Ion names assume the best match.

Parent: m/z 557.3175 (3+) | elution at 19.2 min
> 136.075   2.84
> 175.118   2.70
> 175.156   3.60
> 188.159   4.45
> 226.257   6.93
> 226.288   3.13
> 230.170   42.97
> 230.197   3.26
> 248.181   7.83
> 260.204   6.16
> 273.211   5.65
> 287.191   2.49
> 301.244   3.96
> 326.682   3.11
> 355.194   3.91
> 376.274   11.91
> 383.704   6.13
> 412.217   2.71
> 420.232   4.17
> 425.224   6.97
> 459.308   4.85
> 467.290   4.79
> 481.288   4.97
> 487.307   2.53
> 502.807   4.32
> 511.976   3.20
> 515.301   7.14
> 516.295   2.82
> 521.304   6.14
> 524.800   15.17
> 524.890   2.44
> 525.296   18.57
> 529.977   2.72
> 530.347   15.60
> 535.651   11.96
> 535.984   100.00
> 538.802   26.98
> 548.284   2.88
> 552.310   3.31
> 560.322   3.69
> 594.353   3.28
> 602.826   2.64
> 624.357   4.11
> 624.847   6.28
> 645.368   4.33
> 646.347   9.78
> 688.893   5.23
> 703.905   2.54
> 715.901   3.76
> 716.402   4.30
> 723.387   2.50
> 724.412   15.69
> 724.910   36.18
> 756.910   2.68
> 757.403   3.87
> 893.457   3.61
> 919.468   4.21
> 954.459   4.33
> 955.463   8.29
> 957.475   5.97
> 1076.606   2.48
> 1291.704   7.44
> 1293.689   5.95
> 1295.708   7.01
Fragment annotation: y1 at 376.274 | y3 at 594.353 | y4^2 at 355.194 | b1 at 287.191 | b5^2 at 481.288 | b6 at 1076.606 | b6^2 at 538.802 | y2-CH4SO at 459.308 | y3-CH4SO at 530.347 | precursor-CH4SO^3 at 535.984 | whole tag at 230.170
Putative peptide: (tmt)-GTSK(tmt)EDAM(ox)K(tmt)
Confidence in the match: 0.90
Elemental formula: C62[13C]12H127N14[15N]3O23S; Calculated monoisotopic mass: 1668.9325 Da; Precursor mass error: -1.1 ppm; Intensity explained: 41%; Bonds covered: 4 of 8; Measured neutral mass: 1668.931 Da

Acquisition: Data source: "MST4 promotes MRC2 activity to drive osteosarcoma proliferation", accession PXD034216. The sample analysed here came from Homo sapiens. Enzymatic digestion was performed using trypsin. Spectra were recorded on Orbitrap Fusion using HCD fragmentation.